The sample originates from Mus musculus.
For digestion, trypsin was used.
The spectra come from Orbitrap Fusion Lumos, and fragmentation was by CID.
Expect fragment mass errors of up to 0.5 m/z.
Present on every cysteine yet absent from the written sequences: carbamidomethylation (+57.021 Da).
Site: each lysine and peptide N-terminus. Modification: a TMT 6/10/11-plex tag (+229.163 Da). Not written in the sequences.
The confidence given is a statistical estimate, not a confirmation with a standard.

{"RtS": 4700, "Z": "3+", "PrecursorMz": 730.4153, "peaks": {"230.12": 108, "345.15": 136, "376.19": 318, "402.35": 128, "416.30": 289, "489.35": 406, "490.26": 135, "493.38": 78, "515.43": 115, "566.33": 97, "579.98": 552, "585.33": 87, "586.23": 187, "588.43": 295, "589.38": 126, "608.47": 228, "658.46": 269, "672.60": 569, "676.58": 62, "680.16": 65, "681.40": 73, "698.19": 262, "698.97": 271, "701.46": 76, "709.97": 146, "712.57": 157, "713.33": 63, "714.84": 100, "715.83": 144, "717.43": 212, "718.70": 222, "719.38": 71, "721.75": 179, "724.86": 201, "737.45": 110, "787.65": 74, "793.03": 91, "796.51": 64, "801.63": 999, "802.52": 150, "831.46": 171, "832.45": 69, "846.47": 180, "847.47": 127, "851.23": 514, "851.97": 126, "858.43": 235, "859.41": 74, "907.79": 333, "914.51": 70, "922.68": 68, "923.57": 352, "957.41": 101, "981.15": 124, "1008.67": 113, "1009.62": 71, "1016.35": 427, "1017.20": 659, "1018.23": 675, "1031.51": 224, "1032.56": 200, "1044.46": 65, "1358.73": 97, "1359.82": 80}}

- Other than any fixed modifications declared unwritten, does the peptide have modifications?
  No.

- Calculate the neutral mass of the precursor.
  2188.224 Da, which is the difference m/z − 1.00728 multiplied by 3.

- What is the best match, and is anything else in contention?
  DKEPTEGQEEVLK
Probability correct: 0.99

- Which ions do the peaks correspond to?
  376.19 (y1), 489.35 (y2), 588.43 (y3), 717.43 (y4), 846.47 (y5), 1031.51 (y7), 1358.73 (y10), 680.16 (y10 2+), 345.15 (b1), 831.46 (b3), 416.30 (b3 2+), 515.43 (b5 2+), 579.98 (b6 2+), 608.47 (b7 2+), 672.60 (b8 2+), 801.63 (b10 2+), 851.23 (b11 2+), 907.79 (b12 2+), 490.26 (y2 isotope), 589.38 (y3 isotope), 832.45 (b3 isotope), 1359.82 (y10 isotope)

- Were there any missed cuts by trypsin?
  The chain stayed uncut after K2, which makes 1.